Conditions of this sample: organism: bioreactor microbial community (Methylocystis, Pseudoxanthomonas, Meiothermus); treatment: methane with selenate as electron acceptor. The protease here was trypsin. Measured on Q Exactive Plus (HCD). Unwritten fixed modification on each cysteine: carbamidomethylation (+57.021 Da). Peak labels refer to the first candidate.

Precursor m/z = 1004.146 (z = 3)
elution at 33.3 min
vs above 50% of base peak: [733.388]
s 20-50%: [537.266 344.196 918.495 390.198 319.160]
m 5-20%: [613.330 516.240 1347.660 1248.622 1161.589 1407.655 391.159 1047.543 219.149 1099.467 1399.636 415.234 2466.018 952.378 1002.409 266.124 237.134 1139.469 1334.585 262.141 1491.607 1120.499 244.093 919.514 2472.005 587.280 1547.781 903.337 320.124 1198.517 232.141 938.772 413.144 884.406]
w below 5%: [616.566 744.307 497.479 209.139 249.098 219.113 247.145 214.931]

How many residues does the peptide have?
28 residues in total.

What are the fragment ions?
262.141 y2 +DK | 319.160 y3 +G | 390.198 y4 +A | 537.266 y5 +F | 733.388 y7 +PV | 918.495 y9 +GK | 1047.543 y10 +E | 1161.589 y11 +N | 1347.660 y12 +W | 1547.781 y14 +SI | 1407.655 y26++ | 938.772 y26+++ | 344.196 b3 +PVF | 516.240 b5 +GD | 1099.467 b11 | 1198.517 b12 +V | 209.139 HV-CO internal | 219.113 FA internal | 219.149 VF-CO internal | 237.134 HV internal | 244.093 NE internal | 247.145 VF internal | 266.124 HQ internal | 320.124 FGD internal | 391.159 FAGD internal | 415.234 PVFA internal | 587.280 PVFAGD internal

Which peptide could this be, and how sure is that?
PVFGDNGSGMHVHQSIWNEGKPVFAGDK
Confidence: secure